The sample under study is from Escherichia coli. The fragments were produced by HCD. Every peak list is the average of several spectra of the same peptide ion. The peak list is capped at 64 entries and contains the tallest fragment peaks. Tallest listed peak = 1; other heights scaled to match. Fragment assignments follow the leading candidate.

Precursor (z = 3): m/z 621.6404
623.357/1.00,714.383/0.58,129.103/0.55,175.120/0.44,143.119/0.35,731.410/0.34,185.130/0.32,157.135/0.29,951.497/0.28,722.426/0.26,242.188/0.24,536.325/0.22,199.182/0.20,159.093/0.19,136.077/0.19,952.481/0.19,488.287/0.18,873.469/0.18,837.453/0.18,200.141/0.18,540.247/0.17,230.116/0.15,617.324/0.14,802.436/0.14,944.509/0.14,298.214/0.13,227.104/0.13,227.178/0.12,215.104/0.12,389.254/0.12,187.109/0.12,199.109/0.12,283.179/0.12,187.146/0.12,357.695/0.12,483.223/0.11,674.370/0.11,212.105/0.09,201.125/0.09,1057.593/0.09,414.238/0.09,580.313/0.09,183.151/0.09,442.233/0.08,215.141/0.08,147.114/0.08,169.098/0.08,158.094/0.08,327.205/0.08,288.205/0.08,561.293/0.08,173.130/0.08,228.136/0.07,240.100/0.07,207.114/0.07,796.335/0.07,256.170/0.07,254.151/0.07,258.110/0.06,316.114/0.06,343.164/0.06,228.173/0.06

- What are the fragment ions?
  158.094 y_1-NH3 | 175.120 y_1 | 187.109 a_2 | 212.105 internal-GPG | 215.104 b_2 | 254.151 internal-PGV | 288.205 y_2 | 343.164 internal-DNL | 389.254 y_3 | 414.238 a_4 | 442.233 b_4 | 483.223 internal-PGVND | 536.325 y_4 | 623.357 y_5 | 722.426 y_6 | 796.335 b_8-NH3 | 837.453 y_7 | 951.497 y_8

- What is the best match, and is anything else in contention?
  1. VDNLC[Carbamidomethyl]GPGVNDVSFTLR (99%)

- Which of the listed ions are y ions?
  y1, y2, y3, y4, y5, y6, y7 and y8.